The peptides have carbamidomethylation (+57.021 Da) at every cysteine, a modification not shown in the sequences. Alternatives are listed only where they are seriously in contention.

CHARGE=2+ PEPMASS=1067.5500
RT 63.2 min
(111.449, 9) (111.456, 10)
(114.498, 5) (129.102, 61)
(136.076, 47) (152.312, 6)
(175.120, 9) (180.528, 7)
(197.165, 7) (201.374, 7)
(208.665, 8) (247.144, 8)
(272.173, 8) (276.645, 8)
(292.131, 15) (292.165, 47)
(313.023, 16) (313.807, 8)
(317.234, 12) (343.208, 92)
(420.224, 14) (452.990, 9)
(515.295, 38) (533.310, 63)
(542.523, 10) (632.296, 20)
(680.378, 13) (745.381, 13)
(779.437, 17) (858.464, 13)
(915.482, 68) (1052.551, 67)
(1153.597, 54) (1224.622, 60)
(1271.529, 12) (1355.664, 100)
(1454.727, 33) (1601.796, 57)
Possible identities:
  GAYKIFVMATHGLLSSDAPR [90%]
Formula: C96H152N26O27S
Calculated mass: 2133.1041 Da
Error: -8.7 ppm
Intensity explained: 81%
Bonds covered: 15 of 19
Source protein: Phosphoribosyl pyrophosphate synthase-associated protein 2 (PRPSAP2, O60256)
Location: 289-308
Precursor neutral mass: 2133.085 Da
Residues the ladder does not order: G1-Y3, S15-D17
Fragment annotation:
* 136.076 = imm(Y)
* 175.120 = y1
* 247.144 = internal FV
* 272.173 = y2
* 292.131 = b3
* 292.165 = internal YK
* 343.208 = y3
* 420.224 = b4
* 515.295 = b5-H2O
* 533.310 = b5
* 632.296 = y6
* 680.378 = b6
* 745.381 = y7
* 779.437 = b7
* 858.464 = y8
* 915.482 = y9
* 1052.551 = y10
* 1153.597 = y11
* 1224.622 = y12
* 1355.664 = y13
* 1454.727 = y14
* 1601.796 = y15

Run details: Derived from Homo sapiens. Enzyme: trypsin. MS/MS fragmentation: HCD.